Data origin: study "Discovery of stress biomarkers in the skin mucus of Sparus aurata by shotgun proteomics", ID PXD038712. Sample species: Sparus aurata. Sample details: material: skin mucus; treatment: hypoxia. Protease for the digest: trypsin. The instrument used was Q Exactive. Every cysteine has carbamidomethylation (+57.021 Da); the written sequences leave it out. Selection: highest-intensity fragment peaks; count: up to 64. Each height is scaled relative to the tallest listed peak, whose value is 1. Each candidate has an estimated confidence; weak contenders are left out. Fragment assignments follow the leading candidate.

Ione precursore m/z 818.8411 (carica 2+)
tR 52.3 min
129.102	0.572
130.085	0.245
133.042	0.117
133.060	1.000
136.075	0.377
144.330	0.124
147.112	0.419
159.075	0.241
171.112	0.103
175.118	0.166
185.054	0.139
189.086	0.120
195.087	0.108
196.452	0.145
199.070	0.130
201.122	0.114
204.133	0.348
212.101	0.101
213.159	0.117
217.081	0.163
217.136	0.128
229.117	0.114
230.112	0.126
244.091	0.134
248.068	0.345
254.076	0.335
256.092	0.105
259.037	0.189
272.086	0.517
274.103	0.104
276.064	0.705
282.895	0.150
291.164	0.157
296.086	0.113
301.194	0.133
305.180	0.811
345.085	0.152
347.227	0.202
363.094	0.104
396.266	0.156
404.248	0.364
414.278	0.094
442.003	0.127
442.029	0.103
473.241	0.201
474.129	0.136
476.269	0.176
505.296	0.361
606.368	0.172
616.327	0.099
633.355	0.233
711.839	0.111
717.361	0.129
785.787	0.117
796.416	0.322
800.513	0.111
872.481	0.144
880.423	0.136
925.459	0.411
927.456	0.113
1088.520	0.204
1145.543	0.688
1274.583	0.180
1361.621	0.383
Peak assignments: y1 (147.11), y2 (204.13), y3 (305.18), y4 (404.25), y5 (505.30), y6 (633.36), y7 (796.42), y8 (925.46), y9 (1088.52), y10 (1145.54), y11 (1274.58), y12 (1361.62), b2 (276.06), b3 (363.09), y1-H2O (129.10), y1-NH3 (130.09), y6-NH3 (616.33), b2-NH3 (259.04), b3-H2O (345.09), b4-H2O (474.13), a2 (248.07), internal-TG (159.08), internal-SE-CO (189.09), internal-SE-H2O (199.07), internal-TV (201.12), internal-QT-H2O (212.10), internal-SE (217.08), internal-QT (230.11), internal-SEG-H2O (256.09), internal-SEG (274.10), imm. C(cam) (133.04), imm. Y (136.08)
Interpretation: N[Deamidated]CSEGYEYQTVTGK
Estimated confidence: almost certain
Mods: deamidation on N1 | Precursor mass error: -2.8 ppm | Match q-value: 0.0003